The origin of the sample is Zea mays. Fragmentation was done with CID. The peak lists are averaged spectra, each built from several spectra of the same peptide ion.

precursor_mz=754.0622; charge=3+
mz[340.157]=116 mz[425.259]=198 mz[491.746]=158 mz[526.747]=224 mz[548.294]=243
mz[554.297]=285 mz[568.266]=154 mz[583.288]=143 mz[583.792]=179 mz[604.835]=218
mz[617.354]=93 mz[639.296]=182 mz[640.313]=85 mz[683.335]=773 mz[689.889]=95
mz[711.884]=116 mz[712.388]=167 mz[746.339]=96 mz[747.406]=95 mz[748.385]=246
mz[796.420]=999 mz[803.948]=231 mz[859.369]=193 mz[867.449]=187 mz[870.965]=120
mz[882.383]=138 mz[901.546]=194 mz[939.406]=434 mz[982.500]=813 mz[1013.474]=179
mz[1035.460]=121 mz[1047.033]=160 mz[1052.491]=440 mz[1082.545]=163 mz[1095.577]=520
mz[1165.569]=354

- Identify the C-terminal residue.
  Arginine, written R.

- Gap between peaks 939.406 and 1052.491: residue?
  Between the peaks lies a gap of 113.085, matching leucine or isoleucine (L/I), for which the residue mass is 113.084.

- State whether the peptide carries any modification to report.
  Modifications to report: none.

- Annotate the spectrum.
  * 425.259 = y3+
* 554.297 = y4+
* 683.335 = y5+
* 796.420 = y6+
* 982.500 = y7+
* 491.746 = y7++
* 1095.577 = y8+
* 548.294 = y8++
* 604.835 = y9++
* 689.889 = y11++
* 747.406 = y12++
* 340.157 = b4+
* 568.266 = b6+
* 639.296 = b7+
* 882.383 = b9+
* 939.406 = b10+
* 1052.491 = b11+
* 1165.569 = b12+
* 1035.460 = b11-NH3+
* 748.385 = parent-NH3+++

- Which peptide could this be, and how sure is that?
  PAGNDLAQDGLLLWLEEHLR - almost certain, 99%

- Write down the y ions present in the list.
  y3, y4, y5, y6, y7, y8, y9, y11 and y12.

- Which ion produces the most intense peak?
  Ion: y6+. m/z: 796.420. Corresponds to the last 6 residues (LEEHLR), charge 1+.

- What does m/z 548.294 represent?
  The signal at m/z 548.294 is annotated y8++: the last 8 residues (LWLEEHLR), charge 2+.